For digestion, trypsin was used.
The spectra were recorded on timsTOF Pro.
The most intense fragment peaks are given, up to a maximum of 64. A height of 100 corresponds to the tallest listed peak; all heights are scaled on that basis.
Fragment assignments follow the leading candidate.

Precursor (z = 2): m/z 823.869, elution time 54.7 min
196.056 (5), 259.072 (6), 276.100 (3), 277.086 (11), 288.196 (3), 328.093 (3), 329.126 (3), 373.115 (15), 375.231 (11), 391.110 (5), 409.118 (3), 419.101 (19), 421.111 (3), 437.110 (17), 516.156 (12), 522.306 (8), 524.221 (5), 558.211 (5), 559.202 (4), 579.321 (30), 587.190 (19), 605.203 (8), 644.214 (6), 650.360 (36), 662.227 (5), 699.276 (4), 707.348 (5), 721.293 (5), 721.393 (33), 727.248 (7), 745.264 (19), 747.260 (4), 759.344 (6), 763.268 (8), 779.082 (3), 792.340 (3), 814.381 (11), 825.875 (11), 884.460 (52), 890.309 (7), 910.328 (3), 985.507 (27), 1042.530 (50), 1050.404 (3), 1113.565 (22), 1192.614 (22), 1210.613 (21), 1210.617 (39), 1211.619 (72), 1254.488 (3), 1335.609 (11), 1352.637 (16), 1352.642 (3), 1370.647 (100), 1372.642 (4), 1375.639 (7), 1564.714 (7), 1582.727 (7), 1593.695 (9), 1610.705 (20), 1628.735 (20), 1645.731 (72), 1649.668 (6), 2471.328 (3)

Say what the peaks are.
259.072 = b2-H2O, 277.086 = b2, 329.126 = C[Carbamidomethyl]PA internal, 373.115 = b3-CH4SO, 375.231 = y3, 409.118 = a3, 419.101 = b3-H2O, 437.110 = b3, 516.156 = b4-H2O, 522.306 = y4, 579.321 = y5, 587.190 = b5-H2O, 605.203 = b5, 644.214 = b6-H2O, 650.360 = y6, 662.227 = b6, 699.276 = b7-CH4SO, 721.393 = y7, 745.264 = b7-H2O, 759.344 = y14++, 763.268 = b7, 884.460 = y8, 985.507 = y9, 1042.530 = y10, 1050.404 = b10-H2O, 1113.565 = y11, 1192.614 = y12-H2O, 1210.617 = y12, 1254.488 = b12-H2O, 1352.642 = y13-H2O, 1370.647 = y13

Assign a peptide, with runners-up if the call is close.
{"EM[Oxidation]C[Carbamidomethyl]PAGTYAAGFSLR": "confident"}

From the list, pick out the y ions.
y3, y4, y5, y6, y7, y8, y9, y10, y11, y12, y13 and y14.

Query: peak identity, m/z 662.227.
The ion observed at m/z 662.227 is b6. It represents the first 6 residues (EMCPAG), charge 1+.